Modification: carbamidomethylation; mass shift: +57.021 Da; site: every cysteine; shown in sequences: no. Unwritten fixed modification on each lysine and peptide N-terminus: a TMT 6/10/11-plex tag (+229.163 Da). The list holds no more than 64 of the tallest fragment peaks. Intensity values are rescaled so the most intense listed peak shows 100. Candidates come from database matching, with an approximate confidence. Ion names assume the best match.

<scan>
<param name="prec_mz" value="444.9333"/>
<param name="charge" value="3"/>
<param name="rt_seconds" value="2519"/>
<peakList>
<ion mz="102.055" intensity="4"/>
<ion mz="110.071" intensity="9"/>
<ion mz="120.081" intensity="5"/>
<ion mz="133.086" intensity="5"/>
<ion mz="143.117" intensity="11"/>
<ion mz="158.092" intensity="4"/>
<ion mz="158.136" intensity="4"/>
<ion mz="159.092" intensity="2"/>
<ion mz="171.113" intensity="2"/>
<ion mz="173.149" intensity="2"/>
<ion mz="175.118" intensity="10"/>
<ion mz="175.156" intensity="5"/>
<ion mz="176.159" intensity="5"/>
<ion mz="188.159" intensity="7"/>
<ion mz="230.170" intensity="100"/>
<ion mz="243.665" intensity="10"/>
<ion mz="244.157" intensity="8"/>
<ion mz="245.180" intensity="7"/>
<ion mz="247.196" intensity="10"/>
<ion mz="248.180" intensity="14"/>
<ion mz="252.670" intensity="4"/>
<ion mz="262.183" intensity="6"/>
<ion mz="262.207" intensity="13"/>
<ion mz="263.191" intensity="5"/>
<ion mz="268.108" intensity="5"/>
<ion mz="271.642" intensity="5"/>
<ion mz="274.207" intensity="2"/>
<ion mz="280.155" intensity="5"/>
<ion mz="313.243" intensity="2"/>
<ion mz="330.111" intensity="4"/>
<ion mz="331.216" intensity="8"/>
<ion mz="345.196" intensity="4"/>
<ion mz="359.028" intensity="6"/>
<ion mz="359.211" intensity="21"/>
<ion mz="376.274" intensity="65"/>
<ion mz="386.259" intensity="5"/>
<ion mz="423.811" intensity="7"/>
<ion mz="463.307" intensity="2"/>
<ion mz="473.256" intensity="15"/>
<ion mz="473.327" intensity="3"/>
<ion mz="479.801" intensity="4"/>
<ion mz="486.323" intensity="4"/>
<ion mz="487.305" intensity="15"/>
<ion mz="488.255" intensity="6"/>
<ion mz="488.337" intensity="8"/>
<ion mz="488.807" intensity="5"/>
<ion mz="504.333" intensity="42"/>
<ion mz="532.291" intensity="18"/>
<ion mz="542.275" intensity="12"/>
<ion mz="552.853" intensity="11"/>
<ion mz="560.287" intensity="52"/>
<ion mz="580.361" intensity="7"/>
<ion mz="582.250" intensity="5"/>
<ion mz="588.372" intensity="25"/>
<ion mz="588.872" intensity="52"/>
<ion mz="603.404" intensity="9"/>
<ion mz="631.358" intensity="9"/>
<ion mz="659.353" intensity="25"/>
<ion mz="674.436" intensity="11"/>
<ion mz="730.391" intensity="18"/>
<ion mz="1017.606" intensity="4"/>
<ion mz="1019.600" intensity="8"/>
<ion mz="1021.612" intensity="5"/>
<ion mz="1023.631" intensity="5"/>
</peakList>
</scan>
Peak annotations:
m/z 102.06: imm(E)
m/z 143.12: VA-CO internal
m/z 171.11: VA internal
m/z 230.17: cleaved tag
m/z 244.16: y2-NH3++
m/z 252.67: y2++
m/z 331.22: a1+
m/z 359.21: b1+
m/z 376.27: y1+
m/z 473.26: b2+
m/z 486.32: y2-H2O+
m/z 487.31: y2-NH3+
m/z 504.33: y2+
m/z 532.29: a3+
m/z 542.28: b3-H2O+
m/z 560.29: b3+
m/z 603.40: y3+
m/z 631.36: a4+
m/z 659.35: b4+
m/z 674.44: y4+
m/z 730.39: b5+
Best candidate: ENSVAVQK (prob. 0.99)
Modified residues: only the fixed ones
Elemental formula: C52[13C]8H103N13[15N]2O18
Error: -2.5 ppm
Matched intensity: 59%
Measured neutral mass: 1331.778 Da
Order not shown by the fragments: none

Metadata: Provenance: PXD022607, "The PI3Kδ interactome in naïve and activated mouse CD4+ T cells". The sample is from Mus musculus. For digestion, trypsin was used. Acquired on Q Exactive Plus with HCD.